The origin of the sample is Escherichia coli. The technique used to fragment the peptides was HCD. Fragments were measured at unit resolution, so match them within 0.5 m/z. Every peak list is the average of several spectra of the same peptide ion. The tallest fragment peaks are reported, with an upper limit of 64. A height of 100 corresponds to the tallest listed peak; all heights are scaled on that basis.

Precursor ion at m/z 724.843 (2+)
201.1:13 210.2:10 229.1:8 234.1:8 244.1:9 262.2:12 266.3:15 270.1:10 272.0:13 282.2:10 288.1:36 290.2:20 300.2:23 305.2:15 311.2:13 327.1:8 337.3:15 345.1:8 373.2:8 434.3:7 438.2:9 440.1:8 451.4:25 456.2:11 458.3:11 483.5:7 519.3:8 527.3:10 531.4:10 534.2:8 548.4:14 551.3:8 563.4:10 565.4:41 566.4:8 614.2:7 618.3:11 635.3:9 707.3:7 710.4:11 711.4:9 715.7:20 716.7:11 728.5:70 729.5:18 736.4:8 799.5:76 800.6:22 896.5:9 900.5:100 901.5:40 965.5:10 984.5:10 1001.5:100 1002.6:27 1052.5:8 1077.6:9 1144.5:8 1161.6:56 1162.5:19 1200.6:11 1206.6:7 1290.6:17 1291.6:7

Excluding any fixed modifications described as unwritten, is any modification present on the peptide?
Yes. Modification list: carbamidomethylation on C4 and a heavy SILAC label on L12.

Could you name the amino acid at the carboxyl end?
Lysine (K).

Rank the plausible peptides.
SAEC(cam)TTAYNNAL(+6)K
Confidence: confident, 99%
Alternatives: none close

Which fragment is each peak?
266.3 (y2) | 337.3 (y3) | 451.4 (y4) | 565.4 (y5) | 728.5 (y6) | 799.5 (y7) | 900.5 (y8) | 1001.5 (y9) | 1161.6 (y10) | 1290.6 (y11) | 288.1 (b3) | 434.3 (y4-17) | 548.4 (y5-17) | 710.4 (y6-18) | 984.5 (y9-17) | 1144.5 (y10-17) | 270.1 (b3-18) | 715.7 (precursor-18^2+) | 566.4 (y5 M+1) | 729.5 (y6 M+1) | 800.6 (y7 M+1) | 901.5 (y8 M+1) | 1002.6 (y9 M+1) | 1162.5 (y10 M+1) | 1291.6 (y11 M+1)